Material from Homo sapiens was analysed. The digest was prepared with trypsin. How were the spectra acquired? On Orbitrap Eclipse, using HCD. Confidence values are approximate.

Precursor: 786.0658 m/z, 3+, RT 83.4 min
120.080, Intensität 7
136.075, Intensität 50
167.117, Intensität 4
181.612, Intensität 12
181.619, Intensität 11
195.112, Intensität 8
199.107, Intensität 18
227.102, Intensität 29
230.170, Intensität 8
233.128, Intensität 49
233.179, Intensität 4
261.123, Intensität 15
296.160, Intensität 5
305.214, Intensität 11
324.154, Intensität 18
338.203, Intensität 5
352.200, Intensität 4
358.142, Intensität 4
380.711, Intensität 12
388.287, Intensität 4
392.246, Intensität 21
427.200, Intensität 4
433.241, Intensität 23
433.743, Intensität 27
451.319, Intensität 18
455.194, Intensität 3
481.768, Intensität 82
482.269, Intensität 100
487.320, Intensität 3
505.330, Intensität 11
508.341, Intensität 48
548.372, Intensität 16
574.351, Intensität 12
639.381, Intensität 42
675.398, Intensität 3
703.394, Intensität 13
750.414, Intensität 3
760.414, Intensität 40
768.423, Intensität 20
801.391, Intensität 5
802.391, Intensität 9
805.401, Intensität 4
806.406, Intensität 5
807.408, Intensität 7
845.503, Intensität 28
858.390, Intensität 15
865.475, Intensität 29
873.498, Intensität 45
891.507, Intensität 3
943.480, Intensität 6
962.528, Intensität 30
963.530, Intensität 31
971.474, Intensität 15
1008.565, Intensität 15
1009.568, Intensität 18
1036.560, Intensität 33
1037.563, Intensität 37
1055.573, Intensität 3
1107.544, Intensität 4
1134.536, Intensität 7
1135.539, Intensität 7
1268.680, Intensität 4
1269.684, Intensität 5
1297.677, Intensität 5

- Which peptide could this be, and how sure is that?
  (tmtpro)-SLS(ph)EGLYPYPPEMGK(tmtpro)
Chance of being right: 0.99

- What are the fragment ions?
  136.075 imm Y | 167.117 int PP-CO | 195.112 int PP | 199.107 int PE-CO | 227.102 int PE | 233.128 int YP-CO | 261.123 int YP | 305.214 whole tag | 324.154 int PPE | 358.142 int PEM | 392.246 b1+ | 433.241 y5++ | 451.319 y1+ | 455.194 int PPEM | 481.768 y6++ | 487.320 b2-H2O+ | 505.330 b2+ | 508.341 y2+ | 574.351 b3-H3PO4+ | 639.381 y3+ | 703.394 b4-H3PO4+ | 750.414 y4-H2O+ | 760.414 b5-H3PO4+ | 768.423 y4+ | 858.390 b5+ | 865.475 y5+ | 873.498 b6-H3PO4+ | 943.480 a6+ | 962.528 y6+ | 963.530 y6+ 13C | 971.474 b6+ | 1036.560 b7-H3PO4+ | 1037.563 b7-H3PO4+ 13C | 1134.536 b7+ | 1135.539 b7+ 13C

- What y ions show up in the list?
  y1, y2, y3, y4, y5 and y6.

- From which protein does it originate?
  Tensin-2 (TNS2, Q63HR2), residues 646 to 660.